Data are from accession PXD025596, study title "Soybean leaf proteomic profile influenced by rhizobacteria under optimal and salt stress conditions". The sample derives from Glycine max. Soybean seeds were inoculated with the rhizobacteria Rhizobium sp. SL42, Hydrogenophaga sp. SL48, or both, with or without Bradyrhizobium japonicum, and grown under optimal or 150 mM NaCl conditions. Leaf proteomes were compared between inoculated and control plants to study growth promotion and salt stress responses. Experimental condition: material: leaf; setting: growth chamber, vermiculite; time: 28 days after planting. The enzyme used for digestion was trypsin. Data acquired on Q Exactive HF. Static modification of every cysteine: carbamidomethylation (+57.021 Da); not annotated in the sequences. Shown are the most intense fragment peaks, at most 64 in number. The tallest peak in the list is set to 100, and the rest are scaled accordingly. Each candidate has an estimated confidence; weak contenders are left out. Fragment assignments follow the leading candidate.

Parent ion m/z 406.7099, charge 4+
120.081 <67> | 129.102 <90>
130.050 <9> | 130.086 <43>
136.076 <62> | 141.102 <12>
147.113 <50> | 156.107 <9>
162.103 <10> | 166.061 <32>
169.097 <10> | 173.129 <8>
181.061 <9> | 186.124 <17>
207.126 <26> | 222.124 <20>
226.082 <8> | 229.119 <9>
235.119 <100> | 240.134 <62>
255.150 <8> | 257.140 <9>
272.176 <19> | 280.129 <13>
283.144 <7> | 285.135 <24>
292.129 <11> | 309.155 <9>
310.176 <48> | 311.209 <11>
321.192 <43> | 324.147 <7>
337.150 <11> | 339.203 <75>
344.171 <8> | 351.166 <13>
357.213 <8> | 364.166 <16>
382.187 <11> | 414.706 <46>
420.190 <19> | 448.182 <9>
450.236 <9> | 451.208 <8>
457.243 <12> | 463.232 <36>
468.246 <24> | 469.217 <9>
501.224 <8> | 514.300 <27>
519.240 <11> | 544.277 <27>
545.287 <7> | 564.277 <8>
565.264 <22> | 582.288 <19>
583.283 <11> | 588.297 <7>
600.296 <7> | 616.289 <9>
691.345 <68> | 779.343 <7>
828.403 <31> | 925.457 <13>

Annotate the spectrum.
147.11: y1 | 310.18: y2 | 457.24: y3 | 544.28: y4 | 691.35: y5 | 828.40: y6 | 414.71: y6(2+) | 925.46: y7 | 463.23: y7(2+) | 309.16: y7(3+) | 357.21: b3 | 600.30: b5 | 129.10: y1-H2O | 130.09: y1-NH3 | 240.13: b2-H2O | 339.20: b3-H2O | 468.25: b4-H2O | 235.12: b4-NH3(2+) | 582.29: b5-H2O | 229.12: int. VE | 257.14: int. HF-CO | 285.14: int. HF | 382.19: int. PHF | 469.22: int. PHFS | 616.29: int. PHFSF | 120.08: Imm-F | 136.08: Imm-Y

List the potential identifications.
EKVENVPHFSFYK, very strong

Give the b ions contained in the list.
b3 and b5.

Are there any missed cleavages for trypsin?
Missed after K2; count 1.

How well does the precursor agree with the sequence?
Expected m/z 406.7096; deviation +0.7 ppm.